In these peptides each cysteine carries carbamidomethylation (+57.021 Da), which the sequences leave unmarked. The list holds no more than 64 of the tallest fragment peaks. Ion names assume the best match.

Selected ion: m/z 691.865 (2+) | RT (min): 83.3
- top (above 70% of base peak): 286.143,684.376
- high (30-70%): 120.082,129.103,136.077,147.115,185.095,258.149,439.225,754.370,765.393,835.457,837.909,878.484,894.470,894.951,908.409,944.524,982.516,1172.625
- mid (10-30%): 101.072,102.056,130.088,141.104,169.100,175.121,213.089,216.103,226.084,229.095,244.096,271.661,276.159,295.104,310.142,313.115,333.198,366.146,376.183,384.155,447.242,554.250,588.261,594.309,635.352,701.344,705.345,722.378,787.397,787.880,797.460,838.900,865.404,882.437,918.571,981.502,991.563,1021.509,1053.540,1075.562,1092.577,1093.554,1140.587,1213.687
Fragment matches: {"102.06": "Imm-E", "120.08": "Imm-F", "136.08": "Imm-Y", "175.12": "y(1)", "229.10": "b(3)", "765.39": "b(7)", "878.48": "y(7)", "991.56": "y(8)"}
Call: GGNYLLFNLSER (0.75) / something unlisted (0.25)

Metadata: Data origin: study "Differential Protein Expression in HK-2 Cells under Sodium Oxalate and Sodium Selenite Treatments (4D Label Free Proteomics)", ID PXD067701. The analysed material came from Homo sapiens. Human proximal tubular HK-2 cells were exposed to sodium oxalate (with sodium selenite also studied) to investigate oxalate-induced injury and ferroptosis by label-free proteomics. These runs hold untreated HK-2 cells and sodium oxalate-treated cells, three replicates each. Cleavage enzyme: trypsin. MS2 spectra: HCD, acquired on Q Exactive.